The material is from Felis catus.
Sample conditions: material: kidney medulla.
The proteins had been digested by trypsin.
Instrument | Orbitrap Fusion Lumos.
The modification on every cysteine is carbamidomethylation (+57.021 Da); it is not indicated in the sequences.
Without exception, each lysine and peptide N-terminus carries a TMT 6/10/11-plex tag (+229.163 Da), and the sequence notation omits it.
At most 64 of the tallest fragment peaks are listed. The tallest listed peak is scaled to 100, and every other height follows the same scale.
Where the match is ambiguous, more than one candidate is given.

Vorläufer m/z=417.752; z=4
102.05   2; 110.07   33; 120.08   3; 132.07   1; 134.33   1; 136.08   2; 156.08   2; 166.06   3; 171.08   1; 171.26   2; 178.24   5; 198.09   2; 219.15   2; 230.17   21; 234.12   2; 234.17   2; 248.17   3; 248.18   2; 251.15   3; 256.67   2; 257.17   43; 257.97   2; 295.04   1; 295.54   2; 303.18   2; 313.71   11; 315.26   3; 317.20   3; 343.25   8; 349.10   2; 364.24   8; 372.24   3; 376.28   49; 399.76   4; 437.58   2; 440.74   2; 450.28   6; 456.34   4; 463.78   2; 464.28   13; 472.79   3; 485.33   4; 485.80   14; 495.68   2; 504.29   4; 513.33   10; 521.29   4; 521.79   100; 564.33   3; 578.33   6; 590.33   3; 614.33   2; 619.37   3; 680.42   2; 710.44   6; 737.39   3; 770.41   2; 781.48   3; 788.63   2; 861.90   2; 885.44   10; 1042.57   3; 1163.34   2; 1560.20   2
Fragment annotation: y1 376.28; y2 513.33; y2 2+ 257.17; y3 2+ 313.71; b1 343.25; b2 456.34; b4 2+ 364.24; b5 2+ 399.76; b6 2+ 464.28; b7 1042.57; b7 2+ 521.79; b8 2+ 578.33; b4-NH3 710.44; b5-NH3 781.48; a1 315.26; int. LH 251.15; Imm-E 102.05; Imm-H 110.07; intact tag 230.17
Proposed sequence: LLRDAEDLHK (almost certain)
Modifications: only the fixed ones; Chemical formula: C68[13C]8H128N18[15N]2O21; Calculated monoisotopic mass: 1666.9772 Da; Bonds covered: 8 of 9; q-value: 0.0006; Residues the ladder does not order: R3-D4